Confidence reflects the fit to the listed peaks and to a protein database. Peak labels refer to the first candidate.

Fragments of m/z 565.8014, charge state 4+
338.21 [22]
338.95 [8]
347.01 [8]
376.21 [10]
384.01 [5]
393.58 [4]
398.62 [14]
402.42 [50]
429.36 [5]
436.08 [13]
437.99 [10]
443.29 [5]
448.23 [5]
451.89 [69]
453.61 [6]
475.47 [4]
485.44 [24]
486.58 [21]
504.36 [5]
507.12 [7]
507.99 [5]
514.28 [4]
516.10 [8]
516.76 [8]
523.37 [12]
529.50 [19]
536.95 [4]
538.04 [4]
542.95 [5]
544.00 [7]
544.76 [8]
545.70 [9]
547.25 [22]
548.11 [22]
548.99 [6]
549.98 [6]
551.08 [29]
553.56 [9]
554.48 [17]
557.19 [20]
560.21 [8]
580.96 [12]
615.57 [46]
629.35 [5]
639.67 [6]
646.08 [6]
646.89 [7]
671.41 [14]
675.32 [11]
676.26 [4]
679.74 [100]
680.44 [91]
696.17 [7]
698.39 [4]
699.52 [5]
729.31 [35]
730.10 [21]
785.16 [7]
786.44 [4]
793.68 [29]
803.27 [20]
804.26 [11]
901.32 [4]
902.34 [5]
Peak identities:
376.21	y1+
402.42	b5++
448.23	b2+
451.89	b6++
485.44	y6++
504.36	y2+
547.25	b3+
551.08	y7++
580.96	b8++
615.57	y8++
675.32	b4+
676.26	b4+ M+1
679.74	y9++
729.31	y10++
793.68	y11++
803.27	b5+
804.26	b5+ M+1
902.34	b6+
Peptide call: (tmt)-SMVQQVEEMVHTQQK(tmt)
Certainty: 99%
Could also be: none
Modified residues: a TMT 6/10/11-plex tag on the N-terminus and a TMT 6/10/11-plex tag on K15; Calculated mass: 2259.1757 Da; Error: +0.3 ppm; Bonds covered: 10 of 14; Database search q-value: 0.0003; Protein: Palmdelphin (Palmd, Q9JHU2); Stretches of unproven order: S1-M2, V10-Q13

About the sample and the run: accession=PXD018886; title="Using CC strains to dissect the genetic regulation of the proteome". Species: Mus musculus. Sample conditions: material: liver; strain: Collaborative Cross inbred strains (mixed); mixed: 10 Collaborative Cross mice of both sexes plus pooled reference channel. Digestion of the proteins employed trypsin. Instrument: Orbitrap Fusion Lumos; fragmentation: CID. The fragment scans are low resolution (about ±0.5 m/z).